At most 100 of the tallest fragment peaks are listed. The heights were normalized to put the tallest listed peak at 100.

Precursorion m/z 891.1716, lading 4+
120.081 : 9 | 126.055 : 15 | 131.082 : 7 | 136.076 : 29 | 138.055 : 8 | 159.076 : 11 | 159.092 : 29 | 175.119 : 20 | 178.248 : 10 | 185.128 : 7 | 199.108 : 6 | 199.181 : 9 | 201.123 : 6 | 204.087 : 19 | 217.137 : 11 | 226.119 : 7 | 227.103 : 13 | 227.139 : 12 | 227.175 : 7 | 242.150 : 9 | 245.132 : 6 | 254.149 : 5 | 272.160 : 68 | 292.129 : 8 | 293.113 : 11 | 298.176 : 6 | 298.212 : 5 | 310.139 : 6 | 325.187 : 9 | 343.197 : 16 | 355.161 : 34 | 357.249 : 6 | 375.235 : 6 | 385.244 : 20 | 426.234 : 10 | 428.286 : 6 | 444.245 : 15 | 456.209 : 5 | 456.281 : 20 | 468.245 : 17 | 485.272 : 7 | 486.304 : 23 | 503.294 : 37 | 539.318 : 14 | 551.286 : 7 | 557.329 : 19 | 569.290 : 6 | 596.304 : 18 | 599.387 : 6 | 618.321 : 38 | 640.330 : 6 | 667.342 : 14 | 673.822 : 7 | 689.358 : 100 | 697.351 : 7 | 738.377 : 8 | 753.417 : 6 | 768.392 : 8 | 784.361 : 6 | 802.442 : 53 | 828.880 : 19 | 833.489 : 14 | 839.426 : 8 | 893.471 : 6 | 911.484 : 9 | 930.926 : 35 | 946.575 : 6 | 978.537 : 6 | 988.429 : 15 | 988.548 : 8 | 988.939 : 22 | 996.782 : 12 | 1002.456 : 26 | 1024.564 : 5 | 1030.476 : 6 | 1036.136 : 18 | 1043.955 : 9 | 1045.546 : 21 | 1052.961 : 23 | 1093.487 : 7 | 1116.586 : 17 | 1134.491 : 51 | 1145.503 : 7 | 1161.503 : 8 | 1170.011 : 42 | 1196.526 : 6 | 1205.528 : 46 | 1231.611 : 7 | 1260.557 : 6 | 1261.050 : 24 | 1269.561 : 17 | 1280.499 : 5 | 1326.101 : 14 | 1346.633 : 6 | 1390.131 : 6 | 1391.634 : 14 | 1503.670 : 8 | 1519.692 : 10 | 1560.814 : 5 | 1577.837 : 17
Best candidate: SAIIATPEQLQAAYEDGFHQC(cam)DAGWLADQTVR (confidence 0.99)
PTMs: carbamidomethylation on C21 | Theoretical neutral mass: 3560.6630 Da | Mass error: -1.6 ppm | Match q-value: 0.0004 | Protein: Aggrecan core protein (ACAN, P16112) | Location: 179-210 | Neutral mass: 3560.657 Da | Order not fixed by the main ion series: S1-A2, P7-E8, E15-D16, G17-F18, G24-W25, T30-V31
Peak labels: y6 = 689.358, b3 = 272.160, y7 = 802.442, y19(2+) = 1134.491, y21(2+) = 1205.528, y20(2+) = 1170.011, y5 = 618.321, y4 = 503.294, y16(2+) = 930.926, int. PEQ = 355.161, W immonium = 159.092, Y immonium = 136.076, y26(3+) = 1002.456, y22-17(2+) = 1261.050, y18(2+) = 1052.961, y9 = 1045.546, y1 = 175.119, b4 = 385.244, b5 = 456.281, b6 = 557.329, y14(2+) = 828.880, y27(3+) = 1036.136, int. PEQLQ = 596.304, y10 = 1116.586, y22(2+) = 1269.561, int. PEQL = 468.245, y23(2+) = 1326.101, b6-18 = 539.318, y12 = 1391.634, int. PEQLQA = 667.342, int. PE = 227.103, b2 = 159.076, int. YE = 293.113, y13 = 1519.692, F immonium = 120.081, b9 = 911.484, int. QL = 242.150, int. II-28 = 199.181, y18-18(2+) = 1043.955, y20-17(2+) = 1161.503, y11 = 1231.611, a2 = 131.082, int. AI = 185.128, int. II = 227.175, int. TP = 199.108, a5 = 428.286, b9-18 = 893.471, y3 = 375.235, y22-18(2+) = 1260.557, int. TV = 201.123, a4 = 357.249, y21-18(2+) = 1196.526, y24(2+) = 1390.131, int. AII = 298.212, b10 = 1024.564, int. TPEQ = 456.209, b3-18 = 254.149

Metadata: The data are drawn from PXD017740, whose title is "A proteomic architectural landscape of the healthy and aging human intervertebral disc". The biological source of the sample is Homo sapiens. The sample: material: intervertebral disc; extract: 4M guanidine hydrochloride extract, tryptic peptides; fraction: high pH reversed-phase fraction 2. Protease used: trypsin. Fragmentation by HCD; spectra measured on Orbitrap Fusion Lumos.